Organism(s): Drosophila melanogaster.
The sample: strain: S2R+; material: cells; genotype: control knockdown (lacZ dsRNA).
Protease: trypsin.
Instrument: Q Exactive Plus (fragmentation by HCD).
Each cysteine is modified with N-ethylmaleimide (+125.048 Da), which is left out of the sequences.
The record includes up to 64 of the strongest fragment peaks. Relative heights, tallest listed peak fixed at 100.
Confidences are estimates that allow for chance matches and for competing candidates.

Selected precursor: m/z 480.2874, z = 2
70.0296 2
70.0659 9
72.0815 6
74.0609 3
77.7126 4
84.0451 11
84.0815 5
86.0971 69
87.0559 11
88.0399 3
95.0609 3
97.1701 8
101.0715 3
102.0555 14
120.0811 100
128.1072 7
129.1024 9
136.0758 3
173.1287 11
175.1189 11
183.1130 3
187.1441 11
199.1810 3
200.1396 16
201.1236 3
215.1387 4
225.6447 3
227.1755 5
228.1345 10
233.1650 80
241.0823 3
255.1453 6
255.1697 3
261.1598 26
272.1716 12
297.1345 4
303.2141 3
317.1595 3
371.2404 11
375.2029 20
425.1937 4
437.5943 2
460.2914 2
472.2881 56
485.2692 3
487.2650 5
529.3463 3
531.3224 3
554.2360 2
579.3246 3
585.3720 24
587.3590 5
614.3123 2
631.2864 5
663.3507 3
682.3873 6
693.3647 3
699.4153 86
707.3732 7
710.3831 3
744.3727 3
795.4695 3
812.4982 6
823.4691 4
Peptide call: FLNITVPR
Conf.: 99%
Next best: -
PTMs: none
Precursor mass error: +0.3 ppm
Intensity explained: 77%
Backbone bonds with an ion: 7 of 7
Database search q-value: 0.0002
Taxon: Drosophila melanogaster
Order not shown by the fragments: none
Annotated peaks: 120.0811 -> imm F; 699.4153 -> y(6); 233.1650 -> a(2); 86.0971 -> imm L/I; 472.2881 -> y(4); 261.1598 -> b(2); 585.3720 -> y(5); 375.2029 -> b(3); 272.1716 -> y(2); 173.1287 -> internal TV-CO; 87.0559 -> imm N; 187.1441 -> internal IT-CO; 175.1189 -> y(1); 371.2404 -> y(3); 228.1345 -> y(4)-NH3++; 70.0659 -> imm P; 72.0815 -> imm V; 682.3873 -> y(6)-NH3; 255.1453 -> y(2)-NH3; 812.4982 -> y(7); 215.1387 -> internal IT; 201.1236 -> internal TV; 795.4695 -> y(7)-NH3; 183.1130 -> internal TV-H2O; 74.0609 -> imm T